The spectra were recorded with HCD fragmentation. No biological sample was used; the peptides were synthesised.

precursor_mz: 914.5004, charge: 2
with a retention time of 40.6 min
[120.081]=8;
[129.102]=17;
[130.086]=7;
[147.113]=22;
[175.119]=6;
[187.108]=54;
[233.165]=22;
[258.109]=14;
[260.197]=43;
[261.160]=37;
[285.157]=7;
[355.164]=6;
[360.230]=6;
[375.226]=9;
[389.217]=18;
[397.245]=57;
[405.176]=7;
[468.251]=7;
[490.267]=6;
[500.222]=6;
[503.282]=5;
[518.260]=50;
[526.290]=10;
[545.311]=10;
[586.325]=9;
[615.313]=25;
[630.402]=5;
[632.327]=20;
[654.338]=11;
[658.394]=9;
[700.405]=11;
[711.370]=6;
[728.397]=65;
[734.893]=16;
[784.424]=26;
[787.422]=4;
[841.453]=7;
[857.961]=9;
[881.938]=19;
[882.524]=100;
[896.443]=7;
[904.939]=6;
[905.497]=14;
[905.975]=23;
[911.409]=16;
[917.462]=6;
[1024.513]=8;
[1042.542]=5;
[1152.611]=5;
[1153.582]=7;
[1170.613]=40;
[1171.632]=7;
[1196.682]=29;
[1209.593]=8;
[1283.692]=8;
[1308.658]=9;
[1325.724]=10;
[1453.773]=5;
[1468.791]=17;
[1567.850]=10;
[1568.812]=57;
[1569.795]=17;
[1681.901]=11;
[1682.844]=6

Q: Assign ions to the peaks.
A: 120.081 is imm(F); 129.102 is y_1-H2O; 130.086 is y_1-NH3; 147.113 is y_1; 233.165 is a_2; 258.109 is internal EQ; 260.197 is y_2; 261.160 is b_2; 285.157 is internal VGQ; 360.230 is b_3; 375.226 is y_3; 503.282 is y_4; 545.311 is b_5; 630.402 is a_6; 632.327 is y_5; 658.394 is b_6; 734.893 is y_13(2+); 784.424 is y_14(2+); 841.453 is b_15(2+); 857.961 is y_15(2+); 905.497 is p-H2O(2+); 917.462 is y_8; 1152.611 is y_10-H2O; 1153.582 is y_10-NH3; 1170.613 is y_10; 1196.682 is b_11; 1283.692 is y_11; 1325.724 is b_12; 1453.773 is b_13; 1468.791 is y_13; 1567.850 is y_14; 1568.812 is b_14; 1681.901 is b_15

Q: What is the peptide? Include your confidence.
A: LFVGQIPRGLDEQDLK
Confidence in the match: 99%
Competing matches: none

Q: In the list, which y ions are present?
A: y1, y2, y3, y4, y5, y8, y10, y11, y13, y14 and y15.

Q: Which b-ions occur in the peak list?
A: b2, b3, b5, b6, b11, b12, b13, b14 and b15.